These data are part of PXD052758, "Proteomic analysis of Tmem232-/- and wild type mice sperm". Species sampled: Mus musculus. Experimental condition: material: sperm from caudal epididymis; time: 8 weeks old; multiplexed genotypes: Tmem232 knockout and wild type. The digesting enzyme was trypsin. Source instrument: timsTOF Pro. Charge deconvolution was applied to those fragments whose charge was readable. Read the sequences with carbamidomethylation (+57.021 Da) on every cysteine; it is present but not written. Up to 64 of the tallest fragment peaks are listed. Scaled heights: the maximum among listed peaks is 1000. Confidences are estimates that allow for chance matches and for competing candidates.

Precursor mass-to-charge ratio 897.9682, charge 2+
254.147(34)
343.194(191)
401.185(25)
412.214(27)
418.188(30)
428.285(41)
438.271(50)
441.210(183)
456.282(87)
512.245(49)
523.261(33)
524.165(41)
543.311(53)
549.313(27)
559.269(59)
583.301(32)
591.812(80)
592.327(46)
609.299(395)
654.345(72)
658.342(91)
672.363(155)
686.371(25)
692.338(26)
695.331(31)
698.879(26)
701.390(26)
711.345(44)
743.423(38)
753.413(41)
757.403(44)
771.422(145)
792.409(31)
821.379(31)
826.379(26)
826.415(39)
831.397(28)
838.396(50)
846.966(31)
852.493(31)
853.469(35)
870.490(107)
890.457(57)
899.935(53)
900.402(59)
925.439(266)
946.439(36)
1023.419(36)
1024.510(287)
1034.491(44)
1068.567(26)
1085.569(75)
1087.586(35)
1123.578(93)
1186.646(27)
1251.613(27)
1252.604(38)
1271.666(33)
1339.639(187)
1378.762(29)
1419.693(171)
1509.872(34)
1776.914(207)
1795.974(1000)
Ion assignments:
441.21,y4
512.25,y5 +A
609.30,y6 +P
838.40,y8 +QT
925.44,y9 +S
1024.51,y10 +V
1123.58,y11 +V
1252.60,y12 +E
1339.64,y13 +S
343.19,b4
456.28,b5 +I
543.31,b6 +S
672.36,b7 +E
771.42,b8 +V
870.49,b9 +V
1085.57,b11 +SQ
1186.65,b12 +T
692.34,y7-H2O
821.38,y8-NH3
254.15,b3-H2O
438.27,b5-H2O
654.35,b7-H2O
753.41,b8-H2O
852.49,b9-H2O
1068.57,b11-NH3
428.29,a5
Top hit: LSAAISEVVSQTPAPSTH
Probability: 99%
Lower-ranked matches: nothing close
Modified residues: none
Monoisotopic mass: 1793.9159 Da
Mass error: +3.3 ppm
Share of listed intensity explained: 50%
Cleavages seen: 11 of 17
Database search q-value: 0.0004
Protein match: Calpastatin (Cast, P51125)
Location: 613-630
Protein's organism: Mus musculus
Order not shown by the fragments: L1-A4, P15-H18